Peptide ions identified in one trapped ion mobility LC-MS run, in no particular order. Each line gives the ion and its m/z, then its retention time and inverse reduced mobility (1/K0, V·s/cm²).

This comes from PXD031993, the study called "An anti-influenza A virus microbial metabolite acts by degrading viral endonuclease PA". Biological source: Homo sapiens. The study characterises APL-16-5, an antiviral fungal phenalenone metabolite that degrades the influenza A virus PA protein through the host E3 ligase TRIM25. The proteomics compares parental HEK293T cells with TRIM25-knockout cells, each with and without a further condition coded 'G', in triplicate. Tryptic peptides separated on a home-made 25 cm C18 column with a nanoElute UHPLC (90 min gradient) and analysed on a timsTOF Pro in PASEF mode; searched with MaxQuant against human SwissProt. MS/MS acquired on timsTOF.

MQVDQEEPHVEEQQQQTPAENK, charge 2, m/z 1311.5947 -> 1/K0 1.260, RT 18.7 min
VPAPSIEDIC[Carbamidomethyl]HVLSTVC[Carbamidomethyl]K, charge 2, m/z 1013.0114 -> 1/K0 1.259, RT 75.2 min
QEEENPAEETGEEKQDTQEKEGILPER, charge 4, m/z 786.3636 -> 1/K0 1.002, RT 23.8 min
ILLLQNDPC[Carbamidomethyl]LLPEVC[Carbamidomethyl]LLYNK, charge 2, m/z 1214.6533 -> 1/K0 1.321, RT 86.7 min
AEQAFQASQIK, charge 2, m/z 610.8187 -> 1/K0 0.920, RT 21.1 min
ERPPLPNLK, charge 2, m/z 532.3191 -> 1/K0 0.890, RT 25.4 min
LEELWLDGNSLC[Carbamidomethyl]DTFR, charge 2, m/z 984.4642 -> 1/K0 1.158, RT 76.7 min
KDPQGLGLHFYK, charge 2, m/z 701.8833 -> 1/K0 0.997, RT 31.1 min
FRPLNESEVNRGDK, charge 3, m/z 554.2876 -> 1/K0 0.864, RT 13.3 min
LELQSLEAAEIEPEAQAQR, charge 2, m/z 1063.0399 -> 1/K0 1.209, RT 58.2 min
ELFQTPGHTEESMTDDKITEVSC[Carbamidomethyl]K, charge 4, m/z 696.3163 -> 1/K0 0.931, RT 39.2 min
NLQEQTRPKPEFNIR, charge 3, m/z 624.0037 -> 1/K0 0.875, RT 23.6 min
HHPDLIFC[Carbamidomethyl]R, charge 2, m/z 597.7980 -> 1/K0 0.925, RT 23.8 min
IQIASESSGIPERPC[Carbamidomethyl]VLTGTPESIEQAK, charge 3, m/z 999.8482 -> 1/K0 1.042, RT 51.7 min
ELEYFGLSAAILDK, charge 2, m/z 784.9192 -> 1/K0 1.063, RT 79.5 min
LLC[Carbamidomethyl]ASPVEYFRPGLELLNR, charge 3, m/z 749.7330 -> 1/K0 0.961, RT 78.3 min
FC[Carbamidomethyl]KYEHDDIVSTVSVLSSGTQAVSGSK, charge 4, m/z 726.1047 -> 1/K0 1.015, RT 52.7 min
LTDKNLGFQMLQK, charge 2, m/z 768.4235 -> 1/K0 1.067, RT 43.3 min
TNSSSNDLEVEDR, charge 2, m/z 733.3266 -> 1/K0 0.989, RT 13.9 min
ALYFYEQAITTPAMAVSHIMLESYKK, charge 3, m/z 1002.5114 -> 1/K0 1.125, RT 83.6 min
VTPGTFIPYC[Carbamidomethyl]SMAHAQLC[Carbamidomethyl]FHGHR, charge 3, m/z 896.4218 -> 1/K0 1.117, RT 50.9 min
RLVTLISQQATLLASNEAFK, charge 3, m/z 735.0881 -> 1/K0 1.007, RT 67.7 min
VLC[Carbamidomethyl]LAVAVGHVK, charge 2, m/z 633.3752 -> 1/K0 1.020, RT 43.8 min
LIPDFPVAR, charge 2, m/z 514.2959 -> 1/K0 0.867, RT 52.9 min
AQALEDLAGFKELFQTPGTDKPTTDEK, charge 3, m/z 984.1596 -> 1/K0 1.119, RT 69.4 min
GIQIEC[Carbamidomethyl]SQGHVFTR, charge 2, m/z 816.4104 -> 1/K0 1.086, RT 30.0 min
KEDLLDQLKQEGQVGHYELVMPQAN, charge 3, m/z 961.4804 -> 1/K0 1.024, RT 67.3 min
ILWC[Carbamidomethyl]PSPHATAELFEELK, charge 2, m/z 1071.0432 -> 1/K0 1.241, RT 76.7 min
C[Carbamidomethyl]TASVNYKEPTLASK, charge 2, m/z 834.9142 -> 1/K0 1.087, RT 21.0 min
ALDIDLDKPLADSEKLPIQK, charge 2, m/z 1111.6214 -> 1/K0 1.285, RT 56.8 min